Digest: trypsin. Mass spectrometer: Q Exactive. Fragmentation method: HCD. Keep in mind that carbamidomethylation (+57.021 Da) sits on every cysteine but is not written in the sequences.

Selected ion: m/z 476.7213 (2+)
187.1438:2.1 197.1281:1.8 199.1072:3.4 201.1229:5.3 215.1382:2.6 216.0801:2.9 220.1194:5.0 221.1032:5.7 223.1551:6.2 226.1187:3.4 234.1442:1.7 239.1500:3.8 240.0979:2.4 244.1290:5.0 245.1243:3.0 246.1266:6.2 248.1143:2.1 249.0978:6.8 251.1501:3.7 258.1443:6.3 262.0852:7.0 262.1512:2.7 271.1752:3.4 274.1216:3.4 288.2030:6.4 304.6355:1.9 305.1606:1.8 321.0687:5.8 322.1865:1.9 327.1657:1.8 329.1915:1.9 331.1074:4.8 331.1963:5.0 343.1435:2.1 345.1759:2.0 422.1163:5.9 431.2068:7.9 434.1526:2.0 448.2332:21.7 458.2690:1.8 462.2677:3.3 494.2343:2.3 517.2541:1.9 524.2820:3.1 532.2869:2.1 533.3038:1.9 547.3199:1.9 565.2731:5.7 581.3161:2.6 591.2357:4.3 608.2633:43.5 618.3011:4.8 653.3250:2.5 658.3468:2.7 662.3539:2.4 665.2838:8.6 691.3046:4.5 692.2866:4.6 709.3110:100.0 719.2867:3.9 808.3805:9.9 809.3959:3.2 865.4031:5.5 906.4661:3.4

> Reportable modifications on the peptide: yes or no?
No modifications to list.

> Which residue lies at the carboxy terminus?
Arginine, R.

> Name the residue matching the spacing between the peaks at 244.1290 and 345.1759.
It works out to 101.0469, which fits threonine (T) (residue mass 101.0477).

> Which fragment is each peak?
[(201.12, "internal-VT"), (226.12, "b3-H2O"), (244.13, "b3"), (246.13, "internal-CL-CO"), (258.14, "internal-GVT"), (262.09, "internal-TC"), (271.18, "y2-NH3"), (274.12, "internal-CL"), (288.20, "y2"), (304.64, "y4²⁺"), (321.07, "internal-CC"), (327.17, "b4-H2O"), (345.18, "b4"), (422.12, "internal-TCC"), (431.21, "y3-NH3"), (434.15, "internal-CCL"), (448.23, "y3"), (591.24, "y4-NH3"), (608.26, "y4"), (691.30, "y5-H2O"), (692.29, "y5-NH3"), (709.31, "y5"), (808.38, "y6"), (865.40, "y7")]

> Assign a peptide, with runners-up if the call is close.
{"SGVTCCLR": "99%"}

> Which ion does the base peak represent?
You are looking at y5 at m/z 709.3110, which corresponds to the last 5 residues (TCCLR), charge 1+.

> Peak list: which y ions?
y2, y3, y4, y5, y6 and y7.

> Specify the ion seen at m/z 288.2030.
m/z 288.2030 is assigned as y2, that is, the last 2 residues (LR), charge 1+.